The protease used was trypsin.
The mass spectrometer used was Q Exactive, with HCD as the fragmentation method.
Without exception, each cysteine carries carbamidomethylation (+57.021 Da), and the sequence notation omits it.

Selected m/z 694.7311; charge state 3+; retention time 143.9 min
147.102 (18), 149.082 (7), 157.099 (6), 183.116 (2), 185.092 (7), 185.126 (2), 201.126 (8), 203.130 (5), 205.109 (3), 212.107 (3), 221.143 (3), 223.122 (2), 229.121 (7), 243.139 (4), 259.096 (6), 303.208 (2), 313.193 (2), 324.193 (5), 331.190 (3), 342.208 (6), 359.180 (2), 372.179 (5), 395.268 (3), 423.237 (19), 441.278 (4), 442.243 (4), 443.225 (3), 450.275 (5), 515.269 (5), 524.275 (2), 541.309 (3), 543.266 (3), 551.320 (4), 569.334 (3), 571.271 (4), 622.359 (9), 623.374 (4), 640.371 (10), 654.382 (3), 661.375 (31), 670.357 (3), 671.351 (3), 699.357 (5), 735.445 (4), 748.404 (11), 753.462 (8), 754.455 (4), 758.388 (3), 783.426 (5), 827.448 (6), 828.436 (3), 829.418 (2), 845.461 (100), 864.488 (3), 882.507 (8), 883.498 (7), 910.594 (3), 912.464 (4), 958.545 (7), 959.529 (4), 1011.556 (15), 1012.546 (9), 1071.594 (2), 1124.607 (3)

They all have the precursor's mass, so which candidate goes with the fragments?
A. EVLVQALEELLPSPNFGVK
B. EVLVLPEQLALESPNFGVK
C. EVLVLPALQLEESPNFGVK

(A)
Count the b and y ions that match: 16 for A, 8 for B and 8 for C.

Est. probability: 99%
Assigned peaks: 157.099 = GV internal; 201.126 = a2; 212.107 = PN internal; 229.121 = b2; 243.139 = LE internal; 259.096 = EE internal; 303.208 = y3; 313.193 = QAL internal; 324.193 = b3-18; 331.190 = y6^2; 342.208 = b3; 372.179 = LEE internal; 423.237 = y8^2; 441.278 = b4; 450.275 = y4; 515.269 = PNFGV internal; 543.266 = PSPNF internal; 551.320 = b5-18; 569.334 = b5; 622.359 = b6-18; 640.371 = b6; 661.375 = y6; 735.445 = b7-18; 748.404 = y7; 753.462 = b7; 827.448 = y8-18; 828.436 = y8-17; 845.461 = y8; 864.488 = b8-18; 882.507 = b8; 958.545 = y9; 1011.556 = b9; 1124.607 = b10